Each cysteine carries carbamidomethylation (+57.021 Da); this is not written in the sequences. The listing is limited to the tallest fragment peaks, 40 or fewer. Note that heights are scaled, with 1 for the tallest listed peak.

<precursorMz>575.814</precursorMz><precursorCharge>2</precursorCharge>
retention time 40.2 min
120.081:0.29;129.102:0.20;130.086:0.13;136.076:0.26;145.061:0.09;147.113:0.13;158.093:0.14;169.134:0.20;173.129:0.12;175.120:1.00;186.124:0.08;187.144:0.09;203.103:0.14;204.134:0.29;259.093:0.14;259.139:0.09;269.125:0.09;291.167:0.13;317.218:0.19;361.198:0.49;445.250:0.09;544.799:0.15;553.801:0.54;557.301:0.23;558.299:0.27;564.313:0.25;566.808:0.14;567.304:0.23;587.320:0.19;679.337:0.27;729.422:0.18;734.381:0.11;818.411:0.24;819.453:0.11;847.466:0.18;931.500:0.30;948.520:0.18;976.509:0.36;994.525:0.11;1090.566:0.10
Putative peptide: TTIRDFLER
Conf.: 99%
Modified residues: none | Chemical formula: C50H83N15O16 | Calculated monoisotopic mass: 1149.6142 Da | Intensity explained: 47% | Bond coverage: 6 of 8 | Precursor neutral mass: 1149.613 Da | Stretches of unproven order: I3-R4
Fragment assignments: F immonium (120.081), y1-NH3 (158.093), y1 (175.120), b2 (203.103), y4 (564.313), prec-H2O^2 (566.808), prec-NH3^2 (567.304), b5 (587.320), y5 (679.337), b6 (734.381), y6-NH3 (818.411), b7 (847.466), y7-NH3 (931.500), y7 (948.520), b8 (976.509)

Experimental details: Recorded for this sample: organism: Metallosphaera javensis; material: whole cells; treatment: none (host monoculture). Digestion enzyme: trypsin. Acquisition details: instrument Orbitrap Exploris 480, fragmentation HCD.